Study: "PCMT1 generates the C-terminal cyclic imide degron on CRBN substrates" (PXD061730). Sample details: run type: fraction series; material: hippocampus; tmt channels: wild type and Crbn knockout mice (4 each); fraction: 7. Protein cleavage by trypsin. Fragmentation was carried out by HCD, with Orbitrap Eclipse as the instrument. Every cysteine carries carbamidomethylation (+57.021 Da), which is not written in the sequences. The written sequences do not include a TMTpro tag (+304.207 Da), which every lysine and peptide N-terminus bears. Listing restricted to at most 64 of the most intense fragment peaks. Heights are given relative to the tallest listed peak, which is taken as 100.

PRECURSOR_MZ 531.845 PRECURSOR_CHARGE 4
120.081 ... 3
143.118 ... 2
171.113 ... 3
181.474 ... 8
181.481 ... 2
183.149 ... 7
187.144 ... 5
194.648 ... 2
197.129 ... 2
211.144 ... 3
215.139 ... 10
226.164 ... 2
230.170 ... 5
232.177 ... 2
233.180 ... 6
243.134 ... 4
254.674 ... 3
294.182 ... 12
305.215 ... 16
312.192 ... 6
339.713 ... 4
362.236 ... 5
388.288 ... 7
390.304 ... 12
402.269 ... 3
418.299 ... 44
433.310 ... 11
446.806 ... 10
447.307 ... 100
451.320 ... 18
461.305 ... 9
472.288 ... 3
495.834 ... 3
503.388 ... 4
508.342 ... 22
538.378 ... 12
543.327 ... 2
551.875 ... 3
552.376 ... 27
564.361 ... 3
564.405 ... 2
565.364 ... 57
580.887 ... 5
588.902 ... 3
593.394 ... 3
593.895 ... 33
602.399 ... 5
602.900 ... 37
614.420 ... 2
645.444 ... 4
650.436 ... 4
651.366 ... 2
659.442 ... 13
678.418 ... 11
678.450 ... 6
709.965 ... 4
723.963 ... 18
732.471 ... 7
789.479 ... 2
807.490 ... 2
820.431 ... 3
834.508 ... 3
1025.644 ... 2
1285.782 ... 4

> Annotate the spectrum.
451.320 [y(1)] | 226.164 [y(1)^2] | 508.342 [y(2)] | 254.674 [y(2)^2] | 565.364 [y(3)] | 678.450 [y(4)] | 807.490 [y(5)] | 362.236 [b(1)] | 461.305 [b(2)] | 447.307 [b(3)^2] | 495.834 [b(4)^2] | 552.376 [b(5)^2] | 602.900 [b(6)^2] | 659.442 [b(7)^2] | 723.963 [b(8)^2] | 789.479 [y(5)-H2O] | 593.895 [b(6)-H2O^2] | 650.436 [b(7)-H2O^2] | 433.310 [a(2)] | 143.118 [int(LG-CO)] | 171.113 [int(LG)] | 183.149 [int(PI-CO)] | 187.144 [int(IT-CO)] | 197.129 [int(IT-H2O)] | 211.144 [int(PI)] | 215.139 [int(IT)] | 243.134 [int(LE)] | 294.182 [int(PIT-H2O)] | 312.192 [int(PIT)] | 305.215 [tag ion]

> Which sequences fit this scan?
GVKPITLELGGK, confident